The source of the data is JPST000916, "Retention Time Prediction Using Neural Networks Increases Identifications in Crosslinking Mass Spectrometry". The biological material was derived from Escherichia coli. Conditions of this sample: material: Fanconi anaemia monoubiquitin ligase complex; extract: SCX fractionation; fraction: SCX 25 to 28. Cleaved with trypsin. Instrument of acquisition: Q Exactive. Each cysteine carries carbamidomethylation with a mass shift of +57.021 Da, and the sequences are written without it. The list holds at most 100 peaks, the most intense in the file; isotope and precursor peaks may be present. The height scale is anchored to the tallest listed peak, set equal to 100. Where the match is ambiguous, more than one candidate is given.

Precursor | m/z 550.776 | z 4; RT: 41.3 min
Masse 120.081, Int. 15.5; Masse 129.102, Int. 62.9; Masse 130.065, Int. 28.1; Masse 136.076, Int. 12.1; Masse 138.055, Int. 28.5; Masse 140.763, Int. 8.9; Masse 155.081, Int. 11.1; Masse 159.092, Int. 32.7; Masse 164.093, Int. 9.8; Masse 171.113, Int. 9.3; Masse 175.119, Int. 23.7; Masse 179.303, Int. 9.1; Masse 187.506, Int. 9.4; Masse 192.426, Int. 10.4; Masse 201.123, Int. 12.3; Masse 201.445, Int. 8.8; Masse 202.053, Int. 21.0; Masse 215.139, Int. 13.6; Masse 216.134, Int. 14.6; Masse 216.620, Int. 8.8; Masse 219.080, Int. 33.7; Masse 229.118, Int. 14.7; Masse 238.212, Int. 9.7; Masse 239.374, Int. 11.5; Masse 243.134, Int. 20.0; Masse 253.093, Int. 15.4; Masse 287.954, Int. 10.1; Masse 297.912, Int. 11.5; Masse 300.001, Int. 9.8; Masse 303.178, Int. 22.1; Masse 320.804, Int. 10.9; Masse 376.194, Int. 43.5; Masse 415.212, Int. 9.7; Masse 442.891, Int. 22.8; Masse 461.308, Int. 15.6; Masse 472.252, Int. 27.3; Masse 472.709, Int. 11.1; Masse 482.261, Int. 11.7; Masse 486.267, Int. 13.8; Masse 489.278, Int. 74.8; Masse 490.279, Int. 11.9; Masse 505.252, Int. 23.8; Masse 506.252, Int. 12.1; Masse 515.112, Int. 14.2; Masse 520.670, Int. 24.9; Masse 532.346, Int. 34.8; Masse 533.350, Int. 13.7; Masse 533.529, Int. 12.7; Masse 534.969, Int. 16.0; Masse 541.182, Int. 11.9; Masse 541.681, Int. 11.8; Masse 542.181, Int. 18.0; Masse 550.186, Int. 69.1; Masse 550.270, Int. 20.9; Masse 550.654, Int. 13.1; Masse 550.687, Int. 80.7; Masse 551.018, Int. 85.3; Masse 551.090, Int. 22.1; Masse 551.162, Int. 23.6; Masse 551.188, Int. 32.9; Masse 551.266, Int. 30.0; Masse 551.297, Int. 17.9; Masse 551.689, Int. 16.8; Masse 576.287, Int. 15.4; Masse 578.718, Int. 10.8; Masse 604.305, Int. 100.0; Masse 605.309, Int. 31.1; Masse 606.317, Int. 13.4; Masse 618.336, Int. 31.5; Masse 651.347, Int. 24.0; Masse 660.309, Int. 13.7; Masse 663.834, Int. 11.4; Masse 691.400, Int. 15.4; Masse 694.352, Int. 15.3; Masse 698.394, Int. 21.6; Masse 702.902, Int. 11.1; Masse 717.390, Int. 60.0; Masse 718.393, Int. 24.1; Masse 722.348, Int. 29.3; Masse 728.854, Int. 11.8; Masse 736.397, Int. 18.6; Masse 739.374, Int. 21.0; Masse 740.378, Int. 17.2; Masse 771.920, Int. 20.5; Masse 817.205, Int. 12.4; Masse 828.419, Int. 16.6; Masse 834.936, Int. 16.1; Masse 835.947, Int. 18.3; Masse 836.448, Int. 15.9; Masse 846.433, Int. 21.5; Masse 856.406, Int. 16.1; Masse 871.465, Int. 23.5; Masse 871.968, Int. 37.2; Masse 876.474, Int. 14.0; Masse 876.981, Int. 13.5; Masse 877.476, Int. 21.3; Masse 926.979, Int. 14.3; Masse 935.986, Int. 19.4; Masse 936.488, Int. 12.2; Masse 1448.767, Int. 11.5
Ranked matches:
1) RSVESYKFNGWELDINSR | 0.90
Elemental formula: C97H146N28O31 | Share of listed intensity explained: 26% | Cleavages seen: 8 of 17 | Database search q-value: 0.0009 | From protein: Aerobic respiration control protein ArcA (arcA, P0A9Q3) | Position in protein: 132-149 | Species: Escherichia coli | Order not shown by the fragments: R1-E4, S5-Y6, K7-W11, N16-S17
Annotated peaks: 175.119 is y1, 376.194 is y3, 489.278 is y4, 604.305 is y5, 717.390 is y6, 846.433 is y7, 472.252 is b4, 722.348 is b6, 856.406 is b14(2+), 828.419 is y7-18, 694.352 is a6, 120.081 is imm. F, 136.076 is imm. Y, 159.092 is imm. W, 490.279 is y4 isotope, 605.309 is y5 isotope, 606.317 is y5 2nd isotope, 718.393 is y6 isotope